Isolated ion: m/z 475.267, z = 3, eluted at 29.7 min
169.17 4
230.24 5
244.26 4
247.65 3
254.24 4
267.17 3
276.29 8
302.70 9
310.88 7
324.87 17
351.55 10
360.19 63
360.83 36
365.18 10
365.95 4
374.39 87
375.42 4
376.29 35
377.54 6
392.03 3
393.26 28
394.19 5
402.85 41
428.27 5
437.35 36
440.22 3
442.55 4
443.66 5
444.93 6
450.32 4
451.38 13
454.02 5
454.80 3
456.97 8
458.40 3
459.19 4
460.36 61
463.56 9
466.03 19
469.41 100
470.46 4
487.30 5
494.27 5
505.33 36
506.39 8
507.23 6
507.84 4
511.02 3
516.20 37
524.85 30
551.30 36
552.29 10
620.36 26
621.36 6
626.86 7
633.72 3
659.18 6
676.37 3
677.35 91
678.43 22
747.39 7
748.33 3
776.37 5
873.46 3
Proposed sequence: RVHTGPVGDEK(tmt)
Match probability: 0.99
Calculated mass: 1422.7782 Da | Share of listed intensity explained: 76% | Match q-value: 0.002 | Taxon: Paratrimastix pyriformis | Neutral mass: 1422.779 Da
Explained peaks:
169.17 4 n/a
230.24 5 n/a
244.26 4 n/a
247.65 3 b4^2
254.24 4 n/a
267.17 3 n/a
276.29 8 b5^2
302.70 9 n/a
310.88 7 n/a
324.87 17 b6^2
351.55 10 n/a
360.19 63 n/a
360.83 36 n/a
365.18 10 b7-H2O^2 or a3
365.95 4 n/a
374.39 87 b7^2
375.42 4 n/a
376.29 35 y1
377.54 6 n/a
392.03 3 n/a
393.26 28 b3
394.19 5 b3 M+1
402.85 41 b8^2
428.27 5 n/a
437.35 36 y6^2
440.22 3 n/a
442.55 4 n/a
443.66 5 n/a
444.93 6 n/a
450.32 4 n/a
451.38 13 b9-H2O^2
454.02 5 n/a
454.80 3 n/a
456.97 8 y7-H2O^2
458.40 3 n/a
459.19 4 n/a
460.36 61 b9^2
463.56 9 n/a
466.03 19 y7^2
469.41 100 precursor-H2O^3
470.46 4 n/a
487.30 5 y2-H2O
494.27 5 b4
505.33 36 y2
506.39 8 y2 M+1
507.23 6 n/a
507.84 4 n/a
511.02 3 n/a
516.20 37 y8^2
524.85 30 b10^2
551.30 36 b5
552.29 10 b5 M+1
620.36 26 y3
621.36 6 y3 M+1
626.86 7 n/a
633.72 3 n/a
659.18 6 n/a
676.37 3 n/a
677.35 91 y4
678.43 22 y4 M+1
747.39 7 b7
748.33 3 b7 M+1
776.37 5 y5
873.46 3 y6

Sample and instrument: This one is from Paratrimastix pyriformis. Conditions of this sample: material: cells; tmt channels: differential centrifugation subcellular fractions (LOPIT). enzyme=trypsin. The spectra come from Orbitrap Fusion, and fragmentation was by CID. Low-resolution MS/MS; allow 0.5 m/z on fragment masses.